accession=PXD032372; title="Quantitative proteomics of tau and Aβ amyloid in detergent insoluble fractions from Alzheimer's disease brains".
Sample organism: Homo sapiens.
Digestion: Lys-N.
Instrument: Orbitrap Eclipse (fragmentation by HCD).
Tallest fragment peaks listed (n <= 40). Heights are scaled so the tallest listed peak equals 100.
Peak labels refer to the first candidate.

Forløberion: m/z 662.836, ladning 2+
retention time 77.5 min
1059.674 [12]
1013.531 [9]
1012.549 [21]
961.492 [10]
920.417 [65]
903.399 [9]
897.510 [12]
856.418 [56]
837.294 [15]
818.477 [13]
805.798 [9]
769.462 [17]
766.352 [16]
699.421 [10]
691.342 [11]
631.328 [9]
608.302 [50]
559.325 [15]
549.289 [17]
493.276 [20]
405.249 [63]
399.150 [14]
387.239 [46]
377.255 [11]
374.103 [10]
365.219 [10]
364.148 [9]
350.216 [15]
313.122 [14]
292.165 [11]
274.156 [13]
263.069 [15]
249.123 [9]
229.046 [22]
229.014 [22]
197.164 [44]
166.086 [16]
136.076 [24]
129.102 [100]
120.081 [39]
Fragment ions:
166.086 → y(1) +F
313.122 → y(2) +M[Oxidation]
766.352 → y(6)
920.417 → y(8) +PG
292.165 → b(2) +KY
405.249 → b(3) +L
559.325 → b(5) +PG
769.462 → b(7) +PL
897.510 → b(8) +Q
1012.549 → b(9) +D
249.123 → y(2)-CH4SO
364.148 → y(3)-CH4SO
856.418 → y(8)-CH4SO
903.399 → y(8)-NH3
274.156 → b(2)-H2O
387.239 → b(3)-H2O
377.255 → a(3)
263.069 → int(DM[Oxidation])
365.219 → int(LPGP)
493.276 → int(PGPLQ)
608.302 → int(PGPLQD)
120.081 → Imm-F
136.076 → Imm-Y
Candidates:
#1 KYLPGPLQDM[Oxidation]F, 0.99
PTMs: oxidation on M10
Elemental formula: C62H93N13O17S
Calculated mass: 1323.6533 Da
Intensity explained: 62%
Backbone bonds with an ion: 7 of 10
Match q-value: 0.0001
Source protein: Complexin-2 (CPLX2, Q6PUV4)
Residues: 122-132
Neutral mass: 1323.657 Da